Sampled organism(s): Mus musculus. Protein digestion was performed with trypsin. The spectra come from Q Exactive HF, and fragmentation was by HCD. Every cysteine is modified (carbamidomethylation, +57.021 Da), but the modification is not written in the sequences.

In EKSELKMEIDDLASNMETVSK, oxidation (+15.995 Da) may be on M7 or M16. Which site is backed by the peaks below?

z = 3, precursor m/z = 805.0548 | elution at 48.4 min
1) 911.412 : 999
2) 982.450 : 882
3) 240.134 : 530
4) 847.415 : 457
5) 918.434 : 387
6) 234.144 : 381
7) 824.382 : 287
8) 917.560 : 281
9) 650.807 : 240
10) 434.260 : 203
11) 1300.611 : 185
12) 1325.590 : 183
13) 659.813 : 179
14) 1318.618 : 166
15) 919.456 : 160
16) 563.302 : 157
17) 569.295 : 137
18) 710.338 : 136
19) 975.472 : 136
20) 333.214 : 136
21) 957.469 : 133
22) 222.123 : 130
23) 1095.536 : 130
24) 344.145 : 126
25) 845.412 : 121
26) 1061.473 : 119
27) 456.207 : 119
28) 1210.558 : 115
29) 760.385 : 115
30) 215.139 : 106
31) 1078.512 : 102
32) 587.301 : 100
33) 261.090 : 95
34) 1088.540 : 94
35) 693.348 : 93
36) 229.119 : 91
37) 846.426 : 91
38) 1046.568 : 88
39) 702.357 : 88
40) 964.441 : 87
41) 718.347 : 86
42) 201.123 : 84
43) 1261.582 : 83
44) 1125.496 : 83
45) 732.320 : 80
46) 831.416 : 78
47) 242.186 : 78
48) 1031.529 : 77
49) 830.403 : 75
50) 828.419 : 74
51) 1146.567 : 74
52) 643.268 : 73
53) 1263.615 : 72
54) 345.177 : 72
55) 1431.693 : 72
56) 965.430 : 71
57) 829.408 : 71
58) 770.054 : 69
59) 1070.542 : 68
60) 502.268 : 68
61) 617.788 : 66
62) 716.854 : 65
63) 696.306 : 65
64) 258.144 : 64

M16 carries the modification: EKSELKMEIDDLASNM[Oxidation]ETVSK. When tested against y7 at 824.382, y8 at 911.412 and y9 at 982.450, the placement at M16 holds and the placement at M7 does not.

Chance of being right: 99%
What each peak is:
y2: 234.144
y3: 333.214
y4: 434.260
y5: 563.302
y6: 710.338
y7: 824.382
y8: 911.412
y8^2: 456.207
y9: 982.450
y10: 1095.536
y11: 1210.558
y12: 1325.590
y19^2: 1078.512
b2: 258.144
b3: 345.177
b5: 587.301
b8: 975.472
b11: 1318.618
b11^2: 659.813
b12: 1431.693
y7-64: 760.385
y8-64: 847.415
y9-18: 964.441
y9-17: 965.430
y10-64: 1031.529
y11-64: 1146.567
y12-64: 1261.582
b2-18: 240.134
b5-18: 569.295
b7-18: 828.419
b7-17: 829.408
b8-18: 957.469
b9-18: 1070.542
b11-18: 1300.611
b11-18^2: 650.807
b20-17^2: 1125.496
TV internal: 201.123
ID internal: 229.119
LK internal: 242.186
ME internal: 261.090
IDD internal: 344.145
ELKM internal: 502.268